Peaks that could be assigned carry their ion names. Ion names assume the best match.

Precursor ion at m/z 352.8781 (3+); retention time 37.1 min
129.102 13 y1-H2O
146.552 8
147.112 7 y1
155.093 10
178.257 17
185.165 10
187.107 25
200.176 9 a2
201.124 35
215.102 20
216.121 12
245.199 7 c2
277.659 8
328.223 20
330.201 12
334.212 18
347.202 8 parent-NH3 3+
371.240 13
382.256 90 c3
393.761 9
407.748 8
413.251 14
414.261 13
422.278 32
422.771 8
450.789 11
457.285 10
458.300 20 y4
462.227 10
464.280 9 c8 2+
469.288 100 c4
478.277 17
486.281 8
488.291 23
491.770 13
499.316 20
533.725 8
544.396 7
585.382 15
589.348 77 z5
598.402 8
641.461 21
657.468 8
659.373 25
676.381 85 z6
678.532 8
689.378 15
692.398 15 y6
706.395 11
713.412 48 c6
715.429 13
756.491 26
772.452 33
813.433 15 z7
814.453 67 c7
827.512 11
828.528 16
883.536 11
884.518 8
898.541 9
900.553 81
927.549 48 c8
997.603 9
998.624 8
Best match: KVHSFPTLK [0.99]
Modified residues: none
Elemental formula: C50H81N13O12
Error: -0.3 ppm
Bonds covered: 7 of 8
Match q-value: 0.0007
Source protein: Protein disulfide-isomerase (P4HB, P07237)
Residues: 436-444
Protein's organism: Homo sapiens
Stretches of unproven order: K1-V2

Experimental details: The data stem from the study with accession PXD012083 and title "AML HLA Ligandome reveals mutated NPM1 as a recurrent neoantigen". The sample derives from Homo sapiens. The analysis was done without digesting the sample with a protease. Fragmentation technique: EThcD.